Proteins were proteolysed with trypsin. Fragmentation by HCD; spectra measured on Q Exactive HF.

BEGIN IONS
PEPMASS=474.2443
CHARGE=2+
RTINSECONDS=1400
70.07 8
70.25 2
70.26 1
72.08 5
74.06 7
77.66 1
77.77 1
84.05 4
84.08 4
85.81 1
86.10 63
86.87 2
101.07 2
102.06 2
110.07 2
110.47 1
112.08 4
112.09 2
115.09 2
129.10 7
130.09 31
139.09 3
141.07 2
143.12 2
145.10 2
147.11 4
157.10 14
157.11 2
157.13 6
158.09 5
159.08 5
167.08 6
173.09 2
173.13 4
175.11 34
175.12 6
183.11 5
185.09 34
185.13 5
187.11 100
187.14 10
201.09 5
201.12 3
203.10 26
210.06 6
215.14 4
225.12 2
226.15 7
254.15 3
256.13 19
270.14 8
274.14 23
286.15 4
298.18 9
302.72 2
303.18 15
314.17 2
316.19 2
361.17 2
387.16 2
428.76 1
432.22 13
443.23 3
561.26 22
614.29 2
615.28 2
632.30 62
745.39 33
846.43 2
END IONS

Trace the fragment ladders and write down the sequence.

The neutral mass of the precursor (m/z 474.2443, 2+) is 946.474 Da.

y ladder from the C-terminus, baseline water + proton = 19.018:
y1 175.12: +156.10 = R
y? 303.18: +128.06 = a mass that would fit Q, or A + G
y? 432.22: +129.04 = E
y? 561.26: +129.04 = E
y? 632.30: +71.04 = A
y? 745.39: +113.09 = L/I
y? 846.43: +101.04 = T
From: last y ion; to: whole peptide (MH+); difference: 101.05 = T

Series: b; read from: N-terminus; start: a proton (1.007):
b2 203.10: +202.09 = a mass that would fit A + M, or T + T
b3 316.19: +113.09 = L/I

Putting the steps together: TTLAEE<128.06>R. This is not a full sequence. Leu and Ile weigh the same, so both are written L.

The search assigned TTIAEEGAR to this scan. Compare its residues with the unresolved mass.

128.06: GA, 128.059 by calculation
Calculated mass 946.472 Da; observed 946.474 Da.

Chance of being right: 99%
Ion assignments: y(1) 175.12; y(3) 303.18; y(4) 432.22; y(5) 561.26; y(6) 632.30; y(7) 745.39; y(8) 846.43; b(2) 203.10; b(3) 316.19; y(1)-H2O 157.11; y(1)-NH3 158.09; y(3)-NH3 286.15; y(6)-H2O 614.29; y(6)-NH3 615.28; b(2)-H2O 185.09; b(3)-H2O 298.18; a(1) 74.06; a(2) 175.11; internal IA-CO 157.13; internal AE-CO 173.09; internal IA 185.13; internal TI-CO 187.14; internal AE 201.09; internal TI 215.14; internal IAE 314.17; immonium E-H2O 84.05; immonium L/I 86.10; immonium E 102.06; immonium R-NH3 112.09